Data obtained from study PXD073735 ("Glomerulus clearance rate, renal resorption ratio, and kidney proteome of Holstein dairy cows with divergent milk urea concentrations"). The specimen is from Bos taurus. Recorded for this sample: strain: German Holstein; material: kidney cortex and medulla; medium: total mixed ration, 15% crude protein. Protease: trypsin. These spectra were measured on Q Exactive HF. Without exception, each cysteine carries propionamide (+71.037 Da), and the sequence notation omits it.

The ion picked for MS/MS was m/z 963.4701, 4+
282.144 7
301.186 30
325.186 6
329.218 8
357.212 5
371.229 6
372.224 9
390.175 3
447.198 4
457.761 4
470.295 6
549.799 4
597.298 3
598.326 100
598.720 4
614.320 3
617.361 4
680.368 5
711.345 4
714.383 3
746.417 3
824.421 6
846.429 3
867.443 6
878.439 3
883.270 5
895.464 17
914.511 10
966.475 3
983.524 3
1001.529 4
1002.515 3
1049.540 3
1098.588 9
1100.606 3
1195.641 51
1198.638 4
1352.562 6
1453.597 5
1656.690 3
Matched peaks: {"301.186": "y3", "372.224": "y4", "746.417": "y7", "914.511": "y9", "457.761": "y9++", "1001.529": "y10", "1098.588": "y11", "549.799": "y11++", "1195.641": "y12", "598.326": "y12++", "357.212": "b4", "470.295": "b5", "617.361": "b6", "846.429": "b8", "1352.562": "b12", "983.524": "y10-H2O", "714.383": "b7-NH3", "329.218": "a4", "282.144": "int. PPS", "325.186": "int. PNI", "371.229": "int. SGIL", "390.175": "int. NQF", "447.198": "int. NQFG", "680.368": "int. PNIINQ"}
Candidates, best first:
1) VSGILFNDEM[Oxidation]DDFSSPNIINQFGVPPSPANFIAPGK (very likely)
Chemical formula: C174H260N42O55S
Monoisotopic mass: 3849.8560 Da
Mass error: -1.2 ppm
Matched intensity: 80%
Backbone bonds with an ion: 12 of 35
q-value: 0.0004
Observed mass: 3849.851 Da
Order not fixed by the main ion series: V1-I4, N7-D8, E9-D12, F13-V24, P28-A29, N30-I32, P34-K36